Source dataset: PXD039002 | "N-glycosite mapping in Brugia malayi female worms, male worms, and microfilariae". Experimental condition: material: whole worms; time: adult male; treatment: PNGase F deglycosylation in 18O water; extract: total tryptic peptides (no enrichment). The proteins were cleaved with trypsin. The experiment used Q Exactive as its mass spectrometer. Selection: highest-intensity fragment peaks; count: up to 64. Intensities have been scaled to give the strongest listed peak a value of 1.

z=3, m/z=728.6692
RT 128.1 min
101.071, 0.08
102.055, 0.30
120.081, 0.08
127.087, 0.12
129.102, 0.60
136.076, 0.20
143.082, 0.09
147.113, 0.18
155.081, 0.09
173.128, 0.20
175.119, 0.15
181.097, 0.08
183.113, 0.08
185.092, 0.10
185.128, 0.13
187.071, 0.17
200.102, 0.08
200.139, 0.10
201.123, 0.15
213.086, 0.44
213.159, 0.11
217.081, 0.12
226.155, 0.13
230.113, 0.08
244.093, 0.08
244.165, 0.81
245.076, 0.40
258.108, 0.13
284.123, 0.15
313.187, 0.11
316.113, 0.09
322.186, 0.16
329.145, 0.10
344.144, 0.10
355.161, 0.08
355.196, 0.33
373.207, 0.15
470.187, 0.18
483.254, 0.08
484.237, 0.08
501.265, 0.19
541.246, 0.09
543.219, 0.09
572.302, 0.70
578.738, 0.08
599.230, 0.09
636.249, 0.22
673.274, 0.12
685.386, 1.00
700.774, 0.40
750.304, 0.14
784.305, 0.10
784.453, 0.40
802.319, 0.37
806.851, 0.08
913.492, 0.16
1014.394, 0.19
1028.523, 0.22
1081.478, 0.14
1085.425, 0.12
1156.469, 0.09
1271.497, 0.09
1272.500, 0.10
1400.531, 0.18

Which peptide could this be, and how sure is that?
{"AKNEDDEPDAADEVLAQEPK": "high, 99%"}

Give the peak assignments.
101.071 [imm. Q]; 102.055 [imm. E]; 129.102 [y1-H2O+]; 143.082 [internal AA]; 147.113 [y1+]; 183.113 [b2-NH3+]; 185.092 [internal PD-CO]; 185.128 [internal LA]; 187.071 [internal DA]; 200.102 [internal AQ]; 200.139 [b2+]; 213.086 [internal PD]; 213.159 [internal VL]; 217.081 [internal ED-CO]; 226.155 [y2-H2O+]; 230.113 [internal QE-CO]; 244.093 [internal NE]; 244.165 [y2+]; 245.076 [internal ED]; 258.108 [internal QE]; 284.123 [internal PDA]; 313.187 [internal LAQ]; 316.113 [internal ADE]; 329.145 [internal AQE]; 344.144 [internal DEV]; 355.161 [internal QEP]; 355.196 [y3-H2O+]; 373.207 [y3+]; 470.187 [internal PDAAD]; 483.254 [y4-H2O+]; 484.237 [y4-NH3+]; 501.265 [y4+]; 543.219 [b10++]; 572.302 [y5+]; 578.738 [b11++]; 599.230 [internal PDAADE]; 636.249 [b12++]; 673.274 [b6+]; 685.386 [y6+]; 700.774 [b13++]; 750.304 [b14++]; 784.305 [b7-H2O+]; 784.453 [y7+]; 802.319 [b7+]; 806.851 [b15++]; 913.492 [y8+]; 1014.394 [b9+]; 1028.523 [y9+]; 1085.425 [b10+]; 1156.469 [b11+]; 1271.497 [b12+]; 1272.500 [b12+ M+1]; 1400.531 [b13+]

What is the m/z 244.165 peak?
m/z 244.165 is labelled y2+, which refers to the last 2 residues (PK), charge 1+.

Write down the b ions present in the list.
b2, b6, b7, b9, b10, b11, b12, b13, b14 and b15.